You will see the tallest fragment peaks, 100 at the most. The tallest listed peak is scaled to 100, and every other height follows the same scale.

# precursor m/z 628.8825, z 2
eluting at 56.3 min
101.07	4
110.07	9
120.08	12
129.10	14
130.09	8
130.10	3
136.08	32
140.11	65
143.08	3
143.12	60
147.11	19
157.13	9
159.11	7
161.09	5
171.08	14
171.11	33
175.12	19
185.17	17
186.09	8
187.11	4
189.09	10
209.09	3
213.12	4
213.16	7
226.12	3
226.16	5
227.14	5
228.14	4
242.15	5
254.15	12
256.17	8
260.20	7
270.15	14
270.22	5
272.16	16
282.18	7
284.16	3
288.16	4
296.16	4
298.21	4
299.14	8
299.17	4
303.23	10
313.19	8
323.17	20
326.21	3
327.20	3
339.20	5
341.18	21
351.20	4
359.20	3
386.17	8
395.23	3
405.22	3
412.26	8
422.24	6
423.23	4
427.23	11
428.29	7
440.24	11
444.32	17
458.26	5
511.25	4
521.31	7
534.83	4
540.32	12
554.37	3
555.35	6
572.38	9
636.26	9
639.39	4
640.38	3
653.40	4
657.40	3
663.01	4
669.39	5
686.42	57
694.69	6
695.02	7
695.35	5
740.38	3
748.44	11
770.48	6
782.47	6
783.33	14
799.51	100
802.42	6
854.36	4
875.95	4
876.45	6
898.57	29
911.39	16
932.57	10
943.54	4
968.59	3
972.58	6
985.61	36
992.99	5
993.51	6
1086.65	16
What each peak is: 147.11 y1, 260.20 y2, 444.32 y3, 572.38 y4, 686.42 y5, 799.51 y6, 898.57 y7, 985.61 y8, 1086.65 y9, 171.11 b2, 272.16 b3, 359.20 b4, 458.26 b5, 129.10 y1-H2O, 130.09 y1-NH3, 554.37 y4-H2O, 555.35 y4-NH3, 669.39 y5-NH3, 782.47 y6-NH3, 534.83 y9-H2O^2, 254.15 b3-H2O, 341.18 b4-H2O, 143.12 a2, 159.11 internal SV-CO, 161.09 internal TS-CO, 171.08 internal TS-H2O, 185.17 internal VI-CO, 187.11 internal SV, 189.09 internal TS, 213.16 internal VI, 228.14 internal IN, 270.15 internal TSV-H2O, 270.22 internal K(+56.03)L-CO, 288.16 internal TSV, 298.21 internal K(+56.03)L, 313.19 internal QK(+56.03), 327.20 internal VIN, 427.23 internal NQK(+56.03), 540.32 internal INQK(+56.03), 101.07 Imm-Q
Match: GLTSVINQK(+56.03)LK (0.90)
PTMs: propionylation on K9; Theoretical neutral mass: 1255.7500 Da; Bond coverage: 9 of 10; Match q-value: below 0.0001; From protein: L-lactate dehydrogenase B chain (LDHB, P07195); Position in protein: 300-310; Protein's organism: Homo sapiens; Order taken from the database: G1-L2

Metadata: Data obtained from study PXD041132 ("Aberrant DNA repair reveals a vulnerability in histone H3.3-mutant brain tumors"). Sample origin: Homo sapiens. Recorded for this sample: strain: U2OS; material: cells (histone gel bands from total extract). Protease used: trypsin. The peptide ions were fragmented by HCD; the mass spectrometer was Q Exactive HF.